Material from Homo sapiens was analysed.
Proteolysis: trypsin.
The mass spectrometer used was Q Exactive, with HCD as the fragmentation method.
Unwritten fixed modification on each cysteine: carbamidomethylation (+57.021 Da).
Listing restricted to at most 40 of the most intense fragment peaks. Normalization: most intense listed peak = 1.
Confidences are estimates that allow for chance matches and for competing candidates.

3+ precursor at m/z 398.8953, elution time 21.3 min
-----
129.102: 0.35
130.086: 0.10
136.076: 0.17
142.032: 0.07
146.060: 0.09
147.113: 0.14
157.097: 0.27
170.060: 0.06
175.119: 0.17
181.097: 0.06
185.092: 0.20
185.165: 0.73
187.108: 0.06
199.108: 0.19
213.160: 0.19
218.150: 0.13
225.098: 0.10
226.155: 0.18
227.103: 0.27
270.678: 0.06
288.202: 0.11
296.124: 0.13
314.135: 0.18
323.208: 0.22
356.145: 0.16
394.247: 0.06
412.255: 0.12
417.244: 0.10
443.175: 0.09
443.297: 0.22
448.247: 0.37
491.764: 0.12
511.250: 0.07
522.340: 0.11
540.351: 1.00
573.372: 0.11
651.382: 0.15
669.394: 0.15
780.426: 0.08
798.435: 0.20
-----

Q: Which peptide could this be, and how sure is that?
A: LVSPEQ[+0.9840]PPKAK
Estimated confidence: almost certain, 99%

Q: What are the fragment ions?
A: {"y1-H2O": 129.102, "y1-NH3": 130.086, "y1": 147.113, "internal SP-CO": 157.097, "internal SP": 185.092, "a2": 185.165, "internal VS": 187.108, "internal PE-CO": 199.108, "b2": 213.160, "y2": 218.150, "internal PK": 226.155, "internal PE": 227.103, "y5(2+)": 270.678, "internal SPE-H2O": 296.124, "internal SPE": 314.135, "internal PPK": 323.208, "internal PEQ[+0.9840]": 356.145, "internal PPKA": 394.247, "internal SPEQ[+0.9840]": 443.175, "y4": 443.297, "y8(2+)": 448.247, "y9(2+)": 491.764, "y5": 540.351, "y6": 669.394, "y7-H2O": 780.426, "y7": 798.435}

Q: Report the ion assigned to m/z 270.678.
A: Identity of m/z 270.678: y5(2+) - the last 5 residues (PPKAK), charge 2+.

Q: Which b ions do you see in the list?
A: b2.